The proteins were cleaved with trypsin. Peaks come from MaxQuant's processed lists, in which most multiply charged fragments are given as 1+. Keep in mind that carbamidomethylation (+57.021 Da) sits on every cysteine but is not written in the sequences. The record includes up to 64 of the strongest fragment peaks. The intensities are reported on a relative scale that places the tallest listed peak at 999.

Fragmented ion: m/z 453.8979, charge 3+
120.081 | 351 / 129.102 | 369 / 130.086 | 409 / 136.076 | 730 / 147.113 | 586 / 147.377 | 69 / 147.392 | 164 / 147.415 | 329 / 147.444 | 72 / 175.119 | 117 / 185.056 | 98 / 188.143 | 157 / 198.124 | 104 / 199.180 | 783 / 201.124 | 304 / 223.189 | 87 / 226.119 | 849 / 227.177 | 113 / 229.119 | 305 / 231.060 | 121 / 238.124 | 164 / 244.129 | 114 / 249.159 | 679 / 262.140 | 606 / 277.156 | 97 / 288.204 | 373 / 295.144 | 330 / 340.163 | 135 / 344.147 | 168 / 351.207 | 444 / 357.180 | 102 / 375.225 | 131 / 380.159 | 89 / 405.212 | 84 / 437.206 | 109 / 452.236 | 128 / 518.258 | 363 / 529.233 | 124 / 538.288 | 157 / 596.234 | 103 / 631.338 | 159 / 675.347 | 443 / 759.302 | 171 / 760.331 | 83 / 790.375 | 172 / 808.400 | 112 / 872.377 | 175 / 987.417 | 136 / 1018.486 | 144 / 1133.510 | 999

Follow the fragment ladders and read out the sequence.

Neutral precursor mass: 1358.672 Da, from m/z 453.8979 at charge 3+.

The y series is read from the C-terminus and starts from water plus a proton (19.018):
y1 147.113: +128.095 = K
y2 262.140: +115.027 = D
y3 375.225: +113.085 = L/I
y4 538.288: +163.063 = Y
y5 675.347: +137.059 = H
y6 790.375: +115.028 = D
y8 1018.486: +228.111 = possibly D + L/I, or E + V, or M + P (order not shown)
y9 1133.510: +115.024 = D
From: last y ion; to: whole peptide (MH+); difference: 226.17 = possibly L/I + L/I

From these steps alone: {226.17}D{228.111}DHYLDK. L = Leu or Ile.

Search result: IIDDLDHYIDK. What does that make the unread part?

- II: calculated 226.168, observed 226.17
- DL: calculated 228.111, observed 228.111
Its calculated mass is 1358.672 Da, and the precursor gives 1358.672.

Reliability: 99%
Ions assigned:
m/z 1133.510: y(9)
m/z 199.180: a(2)
m/z 136.076: immonium Y
m/z 249.159: int. YI-CO
m/z 262.140: y(2)
m/z 147.113: y(1)
m/z 675.347: y(5)
m/z 130.086: y(1)-NH3
m/z 129.102: y(1)-H2O
m/z 229.119: int. ID
m/z 201.124: int. ID-CO
m/z 790.375: y(6)
m/z 344.147: int. IDD
m/z 538.288: y(4)
m/z 1018.486: y(8)
m/z 375.225: y(3)
m/z 452.236: y(7) 2+
m/z 231.060: int. DD
m/z 244.129: y(2)-H2O
m/z 227.177: b(2)
m/z 277.156: int. YI